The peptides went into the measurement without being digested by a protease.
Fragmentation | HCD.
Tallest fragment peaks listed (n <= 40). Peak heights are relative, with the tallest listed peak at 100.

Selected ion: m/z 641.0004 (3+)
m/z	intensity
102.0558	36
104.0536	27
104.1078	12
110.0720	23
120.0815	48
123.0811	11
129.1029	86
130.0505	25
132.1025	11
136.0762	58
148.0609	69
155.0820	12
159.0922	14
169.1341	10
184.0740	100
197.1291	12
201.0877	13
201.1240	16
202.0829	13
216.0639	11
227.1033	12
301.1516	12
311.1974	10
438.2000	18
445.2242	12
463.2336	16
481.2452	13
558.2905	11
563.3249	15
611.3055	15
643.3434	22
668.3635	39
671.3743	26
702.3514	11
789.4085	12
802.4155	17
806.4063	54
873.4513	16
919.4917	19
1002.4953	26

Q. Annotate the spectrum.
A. 148.0609 -> y1 +E, 643.3434 -> y6, 806.4063 -> y7 +Y, 919.4917 -> y8 +I, 202.0829 -> b2 +NS, 301.1516 -> b3 +V, 558.2905 -> b5 +KE, 671.3743 -> b6 +I, 802.4155 -> b7 +M, 873.4513 -> b8 +A, 1002.4953 -> b9 +E, 789.4085 -> b14 2+, 130.0505 -> y1-H2O, 184.0740 -> b2-H2O, 155.0820 -> GP internal, 169.1341 -> PV-CO internal, 197.1291 -> PV internal, 201.0877 -> AE internal, 463.2336 -> YKNG internal, 102.0558 -> imm E, 104.0536 -> imm M, 136.0762 -> imm Y

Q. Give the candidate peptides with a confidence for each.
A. NSVKEIMAEIYKNGPVE (confidence 99%)

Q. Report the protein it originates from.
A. Cathepsin B (Ctsb, P10605), residues 234 to 250.

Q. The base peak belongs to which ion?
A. m/z 184.0740 = b2-H2O; the first 2 residues (NS), charge 1+ after loss of water.

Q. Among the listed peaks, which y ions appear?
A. y1, y6, y7 and y8.

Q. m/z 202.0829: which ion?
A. The ion at m/z 202.0829 is b2, corresponding to the first 2 residues (NS), charge 1+.